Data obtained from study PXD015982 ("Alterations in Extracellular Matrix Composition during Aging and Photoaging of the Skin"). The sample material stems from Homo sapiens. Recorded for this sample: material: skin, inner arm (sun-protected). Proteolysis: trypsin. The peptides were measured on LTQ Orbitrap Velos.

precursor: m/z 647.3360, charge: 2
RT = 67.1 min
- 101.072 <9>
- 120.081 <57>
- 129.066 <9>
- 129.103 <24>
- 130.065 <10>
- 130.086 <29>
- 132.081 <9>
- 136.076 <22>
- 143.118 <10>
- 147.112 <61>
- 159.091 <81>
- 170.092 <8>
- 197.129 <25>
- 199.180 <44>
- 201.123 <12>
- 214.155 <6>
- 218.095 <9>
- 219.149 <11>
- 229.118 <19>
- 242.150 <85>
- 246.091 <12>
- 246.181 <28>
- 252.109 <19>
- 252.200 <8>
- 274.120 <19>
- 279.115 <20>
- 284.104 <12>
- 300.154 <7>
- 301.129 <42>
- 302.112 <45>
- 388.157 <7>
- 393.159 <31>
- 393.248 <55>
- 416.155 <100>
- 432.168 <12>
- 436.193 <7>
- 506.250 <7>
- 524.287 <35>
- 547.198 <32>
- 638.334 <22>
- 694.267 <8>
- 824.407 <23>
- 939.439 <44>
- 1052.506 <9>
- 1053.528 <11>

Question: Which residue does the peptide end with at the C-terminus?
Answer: That is lysine (K).

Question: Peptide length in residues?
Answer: Residue count: 11.

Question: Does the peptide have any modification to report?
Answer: Nope.

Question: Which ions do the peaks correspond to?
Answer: {"147.112": "y1 +K", "246.181": "y2 +V", "393.248": "y3 +F", "524.287": "y4 +M", "638.334": "y5 +N", "824.407": "y6 +W", "939.439": "y7 +D", "129.066": "b2 +AG", "242.150": "b3 +L", "129.103": "y1-H2O", "130.086": "y1-NH3", "101.072": "a2", "214.155": "a3", "201.123": "internal ID-CO", "218.095": "internal NM-CO", "229.118": "internal ID", "246.091": "internal NM", "274.120": "internal DW-CO", "279.115": "internal MF", "301.129": "internal WN", "302.112": "internal DW", "393.159": "internal NMF", "416.155": "internal DWN", "432.168": "internal WNM", "547.198": "internal DWNM", "120.081": "imm F", "159.091": "imm W"}

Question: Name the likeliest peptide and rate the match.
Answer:
1. AGLIDWNMFVK [99%]

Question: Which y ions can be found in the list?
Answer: y1, y2, y3, y4, y5, y6 and y7.

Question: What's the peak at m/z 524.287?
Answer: The m/z 524.287 peak is y4, meaning the last 4 residues (MFVK), charge 1+.

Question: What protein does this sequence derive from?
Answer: Periplakin (PPL, O60437), residues 1677 to 1687.